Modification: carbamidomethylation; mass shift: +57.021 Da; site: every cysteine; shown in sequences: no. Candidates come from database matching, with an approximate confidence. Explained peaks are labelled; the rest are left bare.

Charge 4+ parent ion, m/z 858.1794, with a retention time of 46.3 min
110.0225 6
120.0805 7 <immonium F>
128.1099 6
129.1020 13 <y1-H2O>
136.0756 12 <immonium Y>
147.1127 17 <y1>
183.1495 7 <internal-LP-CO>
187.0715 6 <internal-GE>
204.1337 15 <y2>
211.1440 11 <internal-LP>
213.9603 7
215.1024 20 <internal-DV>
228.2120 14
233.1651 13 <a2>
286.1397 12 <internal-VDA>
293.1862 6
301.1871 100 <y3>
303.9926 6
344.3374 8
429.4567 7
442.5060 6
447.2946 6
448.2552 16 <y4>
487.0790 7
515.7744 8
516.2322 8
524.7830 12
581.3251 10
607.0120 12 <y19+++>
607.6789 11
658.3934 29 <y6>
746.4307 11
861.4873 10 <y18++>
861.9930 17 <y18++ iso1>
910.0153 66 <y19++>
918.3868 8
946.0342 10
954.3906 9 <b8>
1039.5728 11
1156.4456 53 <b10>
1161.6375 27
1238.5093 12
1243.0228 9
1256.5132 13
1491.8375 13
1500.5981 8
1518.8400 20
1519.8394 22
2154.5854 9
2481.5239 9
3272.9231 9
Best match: IFGEDDNYSDVVDAAPPTRPGAGAGSVLPLFPGK (0.90)
Modifications: none
Theoretical neutral mass: 3428.6888 Da
Matched intensity: 58%
Bond coverage: 9 of 33
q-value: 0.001
Measured neutral mass: 3428.688 Da

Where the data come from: The protease here was trypsin. Acquisition was done on Q Exactive.